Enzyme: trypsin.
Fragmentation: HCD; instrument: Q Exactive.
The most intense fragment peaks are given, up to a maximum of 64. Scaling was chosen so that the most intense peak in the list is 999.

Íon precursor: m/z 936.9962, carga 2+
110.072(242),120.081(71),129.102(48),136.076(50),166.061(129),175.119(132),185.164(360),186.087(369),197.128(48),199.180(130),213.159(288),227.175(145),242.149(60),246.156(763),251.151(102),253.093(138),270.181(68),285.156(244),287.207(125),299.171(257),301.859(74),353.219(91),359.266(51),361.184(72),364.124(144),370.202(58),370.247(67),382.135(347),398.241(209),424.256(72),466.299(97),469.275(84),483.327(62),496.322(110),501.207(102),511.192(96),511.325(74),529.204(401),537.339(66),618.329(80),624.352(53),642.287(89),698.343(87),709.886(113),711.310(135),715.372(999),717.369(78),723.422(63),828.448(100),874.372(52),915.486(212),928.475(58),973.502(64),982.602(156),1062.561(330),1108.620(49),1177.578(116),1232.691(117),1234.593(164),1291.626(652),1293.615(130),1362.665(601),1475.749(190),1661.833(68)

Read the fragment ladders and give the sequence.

For the precursor at m/z 936.9962 in charge state 2+, the neutral mass is 1871.978 Da.

y series, reading in from the C-terminus, initial value water plus a proton (19.018):
y1 175.119: +156.101 = R
y2 246.156: +71.037 = A
y3 361.184: +115.028 = D
y 715.372: +354.188 = a gap (residues unknown)
y 828.448: +113.076 = L/I
y 915.486: +87.038 = S
y 1062.561: +147.075 = F
y 1177.578: +115.017 = D
y 1234.593: +57.015 = G
y 1291.626: +57.033 = G
y 1362.665: +71.039 = A
y 1475.749: +113.084 = L/I
What is left from the last y ion to MH+: 397.24 = a gap (residues unknown)

The b ladder begins at 1.007 (a proton) and is read from the N-terminus:
b2 213.159: +212.152 = a gap that may be L/I + V (this step gives no order)
b3 270.181: +57.022 = G
b4 398.241: +128.060 = Q
b5 511.325: +113.084 = L/I

From these steps alone: <212.152>GQLAGGDFSL<354.188>DAR. L is written for L/I.

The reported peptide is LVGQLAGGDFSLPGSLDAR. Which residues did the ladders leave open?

LV weighs 212.152, for the gap of 212.152.
PGSL weighs 354.190, for the gap of 354.188.
Total: 1871.974 Da calculated, 1871.978 Da from the precursor.

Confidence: very high, 99%
Matched peaks: 175.119 -> y1; 246.156 -> y2; 361.184 -> y3; 715.372 -> y7; 828.448 -> y8; 915.486 -> y9; 1062.561 -> y10; 1177.578 -> y11; 1234.593 -> y12; 1291.626 -> y13; 1362.665 -> y14; 1475.749 -> y15; 213.159 -> b2; 270.181 -> b3; 398.241 -> b4; 511.325 -> b5; 698.343 -> y7-17; 185.164 -> a2; 370.247 -> a4; 483.327 -> a5; 928.475 -> precursor-17^2; 186.087 -> internal GQ; 242.149 -> internal QL; 285.156 -> internal VGQ; 299.171 -> internal GQL; 120.081 -> Imm-F